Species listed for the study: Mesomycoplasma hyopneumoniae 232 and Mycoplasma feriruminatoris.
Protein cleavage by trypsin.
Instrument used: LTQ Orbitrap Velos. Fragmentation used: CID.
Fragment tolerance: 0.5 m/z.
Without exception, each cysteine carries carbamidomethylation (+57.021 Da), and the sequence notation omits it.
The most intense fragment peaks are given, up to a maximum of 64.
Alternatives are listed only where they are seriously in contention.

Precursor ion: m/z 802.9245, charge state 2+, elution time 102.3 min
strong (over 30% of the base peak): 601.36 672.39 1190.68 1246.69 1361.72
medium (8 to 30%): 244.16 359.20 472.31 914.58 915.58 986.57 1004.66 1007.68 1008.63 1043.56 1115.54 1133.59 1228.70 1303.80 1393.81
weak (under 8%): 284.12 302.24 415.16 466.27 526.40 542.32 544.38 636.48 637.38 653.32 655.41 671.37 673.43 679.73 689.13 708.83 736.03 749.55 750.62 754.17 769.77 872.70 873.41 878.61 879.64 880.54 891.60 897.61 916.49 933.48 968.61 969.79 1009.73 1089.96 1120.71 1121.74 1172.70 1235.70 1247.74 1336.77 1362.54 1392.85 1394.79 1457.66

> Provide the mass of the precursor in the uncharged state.
Using (m/z − 1.00728) × 2, the mass is 1603.834 Da.

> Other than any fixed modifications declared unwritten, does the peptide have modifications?
None.

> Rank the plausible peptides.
{"STIIFEEIAELDPK": "confident"}

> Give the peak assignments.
{"244.16": "y2", "284.12": "b3-H2O", "302.24": "b3", "359.20": "y3", "415.16": "b4", "472.31": "y4", "544.38": "b5-H2O", "601.36": "y5", "655.41": "y6-NH3", "672.39": "y6", "914.58": "y8", "915.58": "y8+i", "933.48": "b8", "986.57": "b9-H2O", "1004.66": "b9", "1043.56": "y9", "1115.54": "b10-H2O", "1133.59": "b10", "1172.70": "y10-H2O", "1190.68": "y10", "1228.70": "b11-H2O", "1246.69": "b11", "1247.74": "b11+i", "1303.80": "y11", "1361.72": "b12", "1362.54": "b12+i"}

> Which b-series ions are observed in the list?
b3, b4, b8, b9, b10, b11 and b12.

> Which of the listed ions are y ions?
y2, y3, y4, y5, y6, y8, y9, y10 and y11.

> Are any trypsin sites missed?
None.